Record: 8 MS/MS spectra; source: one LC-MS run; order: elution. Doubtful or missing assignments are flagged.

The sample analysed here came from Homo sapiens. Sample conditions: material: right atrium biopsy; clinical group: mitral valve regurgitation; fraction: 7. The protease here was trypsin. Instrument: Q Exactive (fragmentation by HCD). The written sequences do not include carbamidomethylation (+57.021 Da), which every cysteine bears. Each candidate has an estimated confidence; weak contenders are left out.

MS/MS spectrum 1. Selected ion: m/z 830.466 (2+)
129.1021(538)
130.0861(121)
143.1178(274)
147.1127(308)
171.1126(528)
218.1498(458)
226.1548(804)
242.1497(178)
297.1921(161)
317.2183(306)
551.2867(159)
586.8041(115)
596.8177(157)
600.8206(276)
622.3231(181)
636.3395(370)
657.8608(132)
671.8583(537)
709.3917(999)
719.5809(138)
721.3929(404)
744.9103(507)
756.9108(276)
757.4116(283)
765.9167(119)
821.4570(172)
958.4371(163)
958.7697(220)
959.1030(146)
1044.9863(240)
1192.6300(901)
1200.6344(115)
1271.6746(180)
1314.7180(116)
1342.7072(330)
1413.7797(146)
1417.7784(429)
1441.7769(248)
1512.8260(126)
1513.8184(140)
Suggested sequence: AVAPKPSSRGEYVVAK via the M+1 peak
How sure: strong, 90%
Alternative assignments: n/a
Modified residues: none
Monoisotopic mass: 1657.9152 Da
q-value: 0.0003
Species: Homo sapiens
Residues the ladder does not order: A1-V2, P4-K5, P6-Y12
Marked peaks:
ion	m/z
y1-H2O	129.1021
y1-NH3	130.0861
a2	143.1178
y1	147.1127
b2	171.1126
y2	218.1498
internal-PK	226.1548
b3	242.1497
internal-APK	297.1921
y3	317.2183
y11^2+	596.8177
b12^2+	622.3231
b13^2+	671.8583
y13^2+	709.3917
b14^2+	721.3929
y14^2+	744.9103
b15^2+	756.9108
b15^2+ 13C	757.4116
precursor-NH3^2+	821.4570
y11	1192.6300
a13	1314.7180
b13	1342.7072
a14	1413.7797
y13	1417.7784
b14	1441.7769
b15	1512.8260
b15 13C	1513.8184

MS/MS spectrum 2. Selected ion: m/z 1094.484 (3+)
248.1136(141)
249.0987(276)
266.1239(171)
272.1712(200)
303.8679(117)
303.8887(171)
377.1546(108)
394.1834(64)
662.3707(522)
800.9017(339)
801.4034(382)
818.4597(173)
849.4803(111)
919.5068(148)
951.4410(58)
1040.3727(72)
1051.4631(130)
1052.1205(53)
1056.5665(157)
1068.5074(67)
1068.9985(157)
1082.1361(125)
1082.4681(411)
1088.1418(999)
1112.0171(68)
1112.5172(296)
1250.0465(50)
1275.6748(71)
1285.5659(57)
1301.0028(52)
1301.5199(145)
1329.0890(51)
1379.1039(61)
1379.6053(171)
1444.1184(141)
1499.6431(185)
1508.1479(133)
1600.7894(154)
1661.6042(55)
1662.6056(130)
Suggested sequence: QHQETSACDSPHGEDGPGDFAHTGVPGHVPR via the M+2 peak
How sure: strong, 90%
Alternative assignments: n/a
Modified residues: only the fixed ones
Monoisotopic mass: 3278.4184 Da
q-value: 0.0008
Species: Homo sapiens
Residues the ladder does not order: Q1-H2, T5-D9, P11-H12, G13-D15, G16-A21, G24-V25, P26-V29, P30-R31
Marked peaks:
ion	m/z
b2-H2O	248.1136
b2-NH3	249.0987
b2	266.1239
y2	272.1712
b3-NH3	377.1546
b3	394.1834
y6	662.3707
y16^2+	800.9017
y16^2+ 13C	801.4034
y8	818.4597
y9	919.5068
y19^2+	951.4410
b9-NH3	1040.3727
y10	1056.5665
y21^2+	1068.5074
precursor-NH3^3+	1088.1418
y22^2+	1112.0171
y22^2+ 13C	1112.5172
y27^2+	1379.1039
y27^2+ 13C	1379.6053
y16	1600.7894
b15-NH3	1662.6056

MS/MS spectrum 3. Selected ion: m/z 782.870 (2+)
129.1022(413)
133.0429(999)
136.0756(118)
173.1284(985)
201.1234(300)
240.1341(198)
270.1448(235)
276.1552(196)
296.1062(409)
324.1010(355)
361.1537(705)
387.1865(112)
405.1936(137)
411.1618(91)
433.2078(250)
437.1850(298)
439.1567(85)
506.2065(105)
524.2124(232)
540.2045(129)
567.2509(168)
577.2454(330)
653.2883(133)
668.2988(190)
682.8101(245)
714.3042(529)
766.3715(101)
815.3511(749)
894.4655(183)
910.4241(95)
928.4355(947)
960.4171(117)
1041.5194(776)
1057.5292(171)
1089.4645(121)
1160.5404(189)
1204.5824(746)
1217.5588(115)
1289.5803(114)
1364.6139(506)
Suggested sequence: SLCYIITHGDEKE
How sure: very strong, 99%
Alternative assignments: n/a
Modified residues: only the fixed ones
Monoisotopic mass: 1563.7239 Da
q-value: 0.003
Species: Homo sapiens
Residues the ladder does not order: S1-L2, G9-D10, K12-E13
Marked peaks:
ion	m/z
C(cam) immonium	133.0429
Y immonium	136.0756
a2	173.1284
b2	201.1234
y2	276.1552
internal-CY-CO	296.1062
internal-CY	324.1010
b3	361.1537
y3-H2O	387.1865
y3	405.1936
internal-THGD	411.1618
internal-LCY	437.1850
internal-HGDE	439.1567
b4-H2O	506.2065
b4	524.2124
y5	577.2454
y11^2+	682.8101
y6	714.3042
y7	815.3511
y8-H2O	910.4241
y8	928.4355
y9	1041.5194
b10	1160.5404
y10	1204.5824
b11	1289.5803
y11	1364.6139

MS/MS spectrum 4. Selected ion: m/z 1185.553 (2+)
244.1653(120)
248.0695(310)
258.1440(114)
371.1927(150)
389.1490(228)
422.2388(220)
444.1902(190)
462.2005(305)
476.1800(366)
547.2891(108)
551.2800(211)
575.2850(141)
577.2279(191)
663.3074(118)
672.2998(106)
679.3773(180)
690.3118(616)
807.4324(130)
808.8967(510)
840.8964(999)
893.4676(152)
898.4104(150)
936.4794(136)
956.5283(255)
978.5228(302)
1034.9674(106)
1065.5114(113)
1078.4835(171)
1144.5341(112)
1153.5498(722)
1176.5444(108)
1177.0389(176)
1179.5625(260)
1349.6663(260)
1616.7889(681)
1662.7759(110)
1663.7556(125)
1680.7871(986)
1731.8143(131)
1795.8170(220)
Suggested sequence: LTSCIDPSM(ox)GLNEEQKEFQK
How sure: strong, 95%
Alternative assignments: LTSCIDP(ox)SMGLNEEQKEFQK, very weak, 5%
Localization is not certain.
Modified residues: oxidation on M9
Monoisotopic mass: 2369.0879 Da
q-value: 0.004
Species: Homo sapiens
Residues the ladder does not order: L1-T2, P7-M9, G10-L11, F18-K20
Marked peaks, assuming the first:
ion	m/z
internal-SC	248.0695
y2-NH3	258.1440
internal-CID	389.1490
y3	422.2388
b4-H2O	444.1902
b4	462.2005
internal-SCID	476.1800
a5	547.2891
y4	551.2800
b5	575.2850
b6-H2O	672.2998
y5	679.3773
b6	690.3118
y6	807.4324
y14-CH4SO^2+	808.8967
y14^2+	840.8964
y15^2+	898.4104
y7	936.4794
y17^2+	1034.9674
y8	1065.5114
y18^2+	1078.4835
precursor-CH4SO^2+	1153.5498
precursor-H2O^2+	1176.5444
precursor-NH3^2+	1177.0389
y9	1179.5625
y11	1349.6663
y14-CH4SO	1616.7889
y14-H2O	1662.7759
y14-NH3	1663.7556
y14	1680.7871
y15-CH4SO	1731.8143
y15	1795.8170

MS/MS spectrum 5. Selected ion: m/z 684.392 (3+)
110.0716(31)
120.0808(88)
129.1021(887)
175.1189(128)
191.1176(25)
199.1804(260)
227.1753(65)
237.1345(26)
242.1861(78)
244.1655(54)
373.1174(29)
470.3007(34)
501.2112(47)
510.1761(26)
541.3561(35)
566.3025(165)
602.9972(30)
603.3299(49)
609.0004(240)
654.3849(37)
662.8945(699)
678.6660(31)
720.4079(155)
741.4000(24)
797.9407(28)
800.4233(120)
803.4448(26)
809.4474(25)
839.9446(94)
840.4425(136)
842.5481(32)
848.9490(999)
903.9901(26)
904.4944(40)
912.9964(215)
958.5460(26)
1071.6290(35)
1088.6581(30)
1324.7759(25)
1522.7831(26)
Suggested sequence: IIKPCN(deam)HVLSLSFPIRR
How sure: very strong, 99%
Alternative assignments: n/a
Modified residues: deamidation on N6
Monoisotopic mass: 2050.1510 Da
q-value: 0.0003
Residues the ladder does not order: H7-V8, L9-F13, P14-R16
Marked peaks:
ion	m/z
H immonium	110.0716
F immonium	120.0808
y1	175.1189
a2	199.1804
b2	227.1753
internal-HV	237.1345
internal-IK	242.1861
internal-PCN(deam)	373.1174
internal-KPCN(deam)	501.2112
internal-PCN(deam)H	510.1761
y4	541.3561
y14^3+	566.3025
y15^3+	609.0004
y11-NH3^2+	654.3849
y11^2+	662.8945
y12^2+	720.4079
y13^2+	800.4233
y14-H2O^2+	839.9446
y14-NH3^2+	840.4425
y14^2+	848.9490
y15-H2O^2+	903.9901
y15-H2O^2+ 13C	904.4944
y15^2+	912.9964
y8-NH3	958.5460
y9-NH3	1071.6290
y9	1088.6581
y11	1324.7759

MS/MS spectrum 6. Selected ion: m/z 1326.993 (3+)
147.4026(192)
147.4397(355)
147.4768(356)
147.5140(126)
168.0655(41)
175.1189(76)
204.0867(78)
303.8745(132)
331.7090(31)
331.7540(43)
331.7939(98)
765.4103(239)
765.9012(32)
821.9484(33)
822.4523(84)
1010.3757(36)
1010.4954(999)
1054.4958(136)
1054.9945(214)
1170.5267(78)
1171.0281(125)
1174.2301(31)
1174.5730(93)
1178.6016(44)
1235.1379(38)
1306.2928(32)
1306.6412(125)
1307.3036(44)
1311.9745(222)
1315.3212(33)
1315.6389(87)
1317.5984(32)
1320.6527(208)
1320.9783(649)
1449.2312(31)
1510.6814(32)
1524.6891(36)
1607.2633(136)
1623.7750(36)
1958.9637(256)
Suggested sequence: TFRTERPVNSAALSPNYDHVVLGGGQEAMDVTTTSTR via the M+1 peak
How sure: weak, 60%
Alternative assignments: none of these, weak, 40%
Marked peaks:
ion	m/z
y1	175.1189
y7	765.4103
b14^2+	765.9012
b18^2+	1010.4954
y25-H2O^2+	1315.6389
precursor-H2O^3+	1320.6527
precursor-NH3^3+	1320.9783
y15	1510.6814
b30^2+	1607.2633
y16	1623.7750
y19	1958.9637

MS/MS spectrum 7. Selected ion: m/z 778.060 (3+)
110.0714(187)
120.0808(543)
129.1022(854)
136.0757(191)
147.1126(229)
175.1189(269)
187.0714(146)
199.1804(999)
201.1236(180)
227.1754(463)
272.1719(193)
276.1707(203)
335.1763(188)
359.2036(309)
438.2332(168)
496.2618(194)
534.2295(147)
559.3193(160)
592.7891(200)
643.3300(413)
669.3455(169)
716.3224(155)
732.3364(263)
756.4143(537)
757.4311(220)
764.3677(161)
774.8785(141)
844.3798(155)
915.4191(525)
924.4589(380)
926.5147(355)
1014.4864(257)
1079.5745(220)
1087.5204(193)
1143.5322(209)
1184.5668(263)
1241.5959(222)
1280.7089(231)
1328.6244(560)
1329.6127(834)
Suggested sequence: IRFHDFLGDSW(diox)GILFSHPR
How sure: very weak, 35%
Alternative assignments: none of these, moderate, 65%
Marked peaks:
ion	m/z
H immonium	110.0714
F immonium	120.0808
y1	175.1189
y2	272.1719
b5^2+	335.1763
y4	496.2618
y5	643.3300
b5	669.3455
b12^2+	732.3364
y6	756.4143
y8	926.5147
y11-H2O	1328.6244
y11-NH3	1329.6127

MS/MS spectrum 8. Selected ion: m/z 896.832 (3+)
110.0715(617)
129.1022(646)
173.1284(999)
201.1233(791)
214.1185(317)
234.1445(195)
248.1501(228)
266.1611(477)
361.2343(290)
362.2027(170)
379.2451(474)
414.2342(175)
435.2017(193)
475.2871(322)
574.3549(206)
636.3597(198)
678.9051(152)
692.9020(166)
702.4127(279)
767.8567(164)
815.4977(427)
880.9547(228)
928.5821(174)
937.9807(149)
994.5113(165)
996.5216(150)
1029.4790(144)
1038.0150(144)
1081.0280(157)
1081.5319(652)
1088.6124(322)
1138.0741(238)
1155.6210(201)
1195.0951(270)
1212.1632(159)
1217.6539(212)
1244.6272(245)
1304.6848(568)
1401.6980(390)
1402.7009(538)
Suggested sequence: HKIP(ox)VKYLEFISECIIQVLQSK
How sure: moderate, 70%
Alternative assignments: none of these, very weak, 30%
Marked peaks:
ion	m/z
H immonium	110.0715
y1-H2O	129.1022
internal-IS-CO	173.1284
internal-IS	201.1233
y2	234.1445
b2-H2O	248.1501
b2	266.1611
b3-H2O	361.2343
y3	362.2027
b3	379.2451
y4	475.2871
y5	574.3549
b10^2+	636.3597
b11^2+	692.9020
y6	702.4127
y7	815.4977
b14^2+	880.9547
y8	928.5821
y9	1088.6124
y19^2+	1155.6210
y20^2+	1212.1632
y10	1217.6539
y11	1304.6848